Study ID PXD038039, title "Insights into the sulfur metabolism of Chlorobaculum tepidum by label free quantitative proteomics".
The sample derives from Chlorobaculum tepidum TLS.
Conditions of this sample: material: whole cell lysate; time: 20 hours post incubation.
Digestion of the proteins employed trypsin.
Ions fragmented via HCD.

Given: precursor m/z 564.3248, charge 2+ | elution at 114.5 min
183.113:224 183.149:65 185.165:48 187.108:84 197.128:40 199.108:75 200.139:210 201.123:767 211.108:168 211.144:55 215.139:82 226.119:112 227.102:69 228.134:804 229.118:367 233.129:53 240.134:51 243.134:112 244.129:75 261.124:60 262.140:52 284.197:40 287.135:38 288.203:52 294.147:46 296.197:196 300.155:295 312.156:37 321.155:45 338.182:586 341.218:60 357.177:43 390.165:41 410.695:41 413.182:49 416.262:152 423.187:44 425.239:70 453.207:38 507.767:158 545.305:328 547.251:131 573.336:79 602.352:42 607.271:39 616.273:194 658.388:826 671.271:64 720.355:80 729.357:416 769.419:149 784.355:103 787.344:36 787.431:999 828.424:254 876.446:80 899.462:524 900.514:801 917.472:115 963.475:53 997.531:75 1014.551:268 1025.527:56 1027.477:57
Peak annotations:
200.139,a2
211.108,b2-NH3
215.139,int. IE-CO
228.134,b2
243.134,int. IE
288.203,y2
341.218,b3
357.177,int. NIE
416.262,y3
545.305,y4
658.388,y5
769.419,y6-H2O
787.431,y6
900.514,y7
997.531,y8-NH3
1014.551,y8
Shortlist:
- LNIELEQLR (0.99)
Modified residues: none | Monoisotopic mass: 1126.6346 Da | Mass error: +0.4 ppm | Neutral mass: 1126.635 Da
Likely co-fragmented peptide: DIAVLYDYR [z=2] - b2 229.118, b3 300.155, y2 338.182, y3 453.207, y4 616.273, y5 729.357, y6 828.424, y7 899.462